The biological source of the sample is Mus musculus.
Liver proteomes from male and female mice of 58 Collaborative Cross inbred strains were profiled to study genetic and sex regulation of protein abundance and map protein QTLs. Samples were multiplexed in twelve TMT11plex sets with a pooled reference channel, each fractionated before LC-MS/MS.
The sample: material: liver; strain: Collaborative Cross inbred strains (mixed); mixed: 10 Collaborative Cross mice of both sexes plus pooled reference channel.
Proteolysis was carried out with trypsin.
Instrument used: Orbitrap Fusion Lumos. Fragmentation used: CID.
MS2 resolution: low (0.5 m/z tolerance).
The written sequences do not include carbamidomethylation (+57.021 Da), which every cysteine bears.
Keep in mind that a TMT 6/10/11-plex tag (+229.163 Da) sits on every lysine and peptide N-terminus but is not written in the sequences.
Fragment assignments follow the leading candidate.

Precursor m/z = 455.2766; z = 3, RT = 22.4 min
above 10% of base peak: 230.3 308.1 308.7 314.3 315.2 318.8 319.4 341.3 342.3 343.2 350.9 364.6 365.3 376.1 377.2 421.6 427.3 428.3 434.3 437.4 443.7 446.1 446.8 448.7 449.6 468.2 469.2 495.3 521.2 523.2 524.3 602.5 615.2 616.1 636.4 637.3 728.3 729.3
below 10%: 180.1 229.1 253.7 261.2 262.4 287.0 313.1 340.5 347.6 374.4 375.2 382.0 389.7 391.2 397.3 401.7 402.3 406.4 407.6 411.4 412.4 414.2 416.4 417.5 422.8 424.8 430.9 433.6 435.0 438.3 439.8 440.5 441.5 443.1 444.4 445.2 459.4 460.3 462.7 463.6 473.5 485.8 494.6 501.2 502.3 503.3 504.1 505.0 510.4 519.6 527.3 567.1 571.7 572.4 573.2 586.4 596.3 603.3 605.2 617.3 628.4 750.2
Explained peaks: none
Match: unassigned
Neutral mass: 1362.808 Da